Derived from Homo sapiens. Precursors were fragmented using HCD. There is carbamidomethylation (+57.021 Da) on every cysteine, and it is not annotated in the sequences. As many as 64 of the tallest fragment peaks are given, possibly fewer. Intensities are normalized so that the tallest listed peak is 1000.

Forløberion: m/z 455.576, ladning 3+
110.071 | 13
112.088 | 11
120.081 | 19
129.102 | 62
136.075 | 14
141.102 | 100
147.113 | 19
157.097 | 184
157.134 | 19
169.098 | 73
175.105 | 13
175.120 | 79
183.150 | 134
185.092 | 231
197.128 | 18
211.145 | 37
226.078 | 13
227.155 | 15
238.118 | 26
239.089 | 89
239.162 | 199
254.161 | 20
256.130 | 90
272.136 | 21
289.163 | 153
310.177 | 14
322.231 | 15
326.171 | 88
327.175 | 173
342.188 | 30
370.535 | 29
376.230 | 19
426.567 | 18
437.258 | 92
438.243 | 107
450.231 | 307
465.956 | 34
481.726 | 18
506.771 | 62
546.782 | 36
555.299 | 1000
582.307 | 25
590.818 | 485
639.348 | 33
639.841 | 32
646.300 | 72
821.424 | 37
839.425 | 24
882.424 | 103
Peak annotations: 175.120 (y(1) +R) | 289.163 (y(2) +N) | 646.300 (y(5) +PME) | 450.231 (y(7)^2+ +PR) | 506.771 (y(8)^2+ +L) | 555.299 (y(9)^2+ +P) | 370.535 (y(9)^3+) | 590.818 (y(10)^2+ +A) | 639.348 (y(11)^2+ +P) | 426.567 (y(11)^3+) | 185.092 (b(2) +SP) | 256.130 (b(3) +A) | 272.136 (y(2)-NH3) | 882.424 (y(7)-NH3) | 546.782 (y(9)-NH3^2+) | 582.307 (y(10)-NH3^2+) | 238.118 (b(3)-H2O) | 157.097 (a(2)) | 141.102 (internal-PA-CO) | 169.098 (internal-PA) | 183.150 (internal-PL-CO) | 211.145 (internal-PL) | 254.161 (internal-PR) | 112.088 (imm(R-NH3))
Candidates:
1. SPAPLPRPMENR (confident)
PTMs: none | Explained intensity: 74% | Backbone bonds with an ion: 8 of 11 | From protein: AT-rich interactive domain-containing protein 1A (ARID1A, O14497) | Residues: 1587-1598 | Protein's organism: Homo sapiens